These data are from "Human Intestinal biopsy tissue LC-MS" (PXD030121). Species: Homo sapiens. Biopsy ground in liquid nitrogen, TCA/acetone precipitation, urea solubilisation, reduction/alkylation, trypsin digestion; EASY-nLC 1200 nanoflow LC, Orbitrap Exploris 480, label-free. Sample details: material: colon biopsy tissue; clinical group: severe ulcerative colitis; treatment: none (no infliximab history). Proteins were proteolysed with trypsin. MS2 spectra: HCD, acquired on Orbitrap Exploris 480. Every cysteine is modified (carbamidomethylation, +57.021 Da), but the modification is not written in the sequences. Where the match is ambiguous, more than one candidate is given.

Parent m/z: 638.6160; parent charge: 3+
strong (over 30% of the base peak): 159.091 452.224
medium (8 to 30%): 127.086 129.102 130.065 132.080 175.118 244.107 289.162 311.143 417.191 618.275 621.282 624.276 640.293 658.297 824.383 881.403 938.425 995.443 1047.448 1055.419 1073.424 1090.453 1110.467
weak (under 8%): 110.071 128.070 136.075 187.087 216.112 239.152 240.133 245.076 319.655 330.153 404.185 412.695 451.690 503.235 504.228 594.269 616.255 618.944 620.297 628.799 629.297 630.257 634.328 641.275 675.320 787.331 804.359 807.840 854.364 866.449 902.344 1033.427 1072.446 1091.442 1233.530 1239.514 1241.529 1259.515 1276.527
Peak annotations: 159.091 immonium W | 452.224 y3 | 995.443 y8 | 881.403 y6 | 824.383 y5 | 658.297 b5-NH3 | 289.162 y2 | 1110.467 y9 | 938.425 y7 | 311.143 y4-NH3++ | 175.118 y1 | 1073.424 b10-NH3 | 621.282 y4-NH3 | 1090.453 b10 | 417.191 b3 | 244.107 GW internal | 136.075 immonium Y | 1259.515 b11-NH3 | 787.331 b6-NH3 | 504.228 b4 | 216.112 GW-CO internal | 319.655 y4++ | 675.320 b5 | 239.152 b2-H2O | 1239.514 y10 | 240.133 b2-NH3 | 1276.527 b11 | 1033.427 b9 | 245.076 ED internal | 404.185 y5-NH3++ | 1072.446 b10-H2O | 412.695 y5++ | 451.690 b7-NH3++ | 630.257 b11-NH3++ | 804.359 b6
Candidate: KQCSK[+43.0058]EDGGGWWYNR, probability 0.90
PTMs: carbamylation on K5
Calculated mass: 1912.8275 Da
Error: -0.7 ppm
Matched intensity: 71%
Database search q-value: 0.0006
Order not fixed by the main ion series: K1-C3